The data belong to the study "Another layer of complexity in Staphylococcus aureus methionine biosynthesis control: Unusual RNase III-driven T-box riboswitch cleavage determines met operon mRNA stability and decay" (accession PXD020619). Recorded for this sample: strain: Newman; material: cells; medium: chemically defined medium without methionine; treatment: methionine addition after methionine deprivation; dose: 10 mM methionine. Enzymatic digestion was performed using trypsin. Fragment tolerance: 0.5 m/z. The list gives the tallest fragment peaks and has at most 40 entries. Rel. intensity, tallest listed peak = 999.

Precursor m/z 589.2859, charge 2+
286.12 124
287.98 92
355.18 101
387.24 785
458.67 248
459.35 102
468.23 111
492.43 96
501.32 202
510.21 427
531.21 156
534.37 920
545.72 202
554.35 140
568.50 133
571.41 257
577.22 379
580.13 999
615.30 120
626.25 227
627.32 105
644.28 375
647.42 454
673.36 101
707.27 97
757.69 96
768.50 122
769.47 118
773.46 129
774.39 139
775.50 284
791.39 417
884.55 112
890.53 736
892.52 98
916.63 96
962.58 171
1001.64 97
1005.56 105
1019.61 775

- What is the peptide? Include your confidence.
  {"SAEDQLFTMK(+8)": "very high"}

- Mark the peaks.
  286.12 is y2, 387.24 is y3, 510.21 is y8(2+), 531.21 is b5, 534.37 is y4, 545.72 is y9(2+), 580.13 is precursor-18(2+), 626.25 is b6-18, 644.28 is b6, 647.42 is y5, 773.46 is b7-18, 774.39 is b7-17, 775.50 is y6, 791.39 is b7, 890.53 is y7, 892.52 is b8, 1005.56 is b9-18, 1019.61 is y8

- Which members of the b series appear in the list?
  b5, b6, b7 and b8.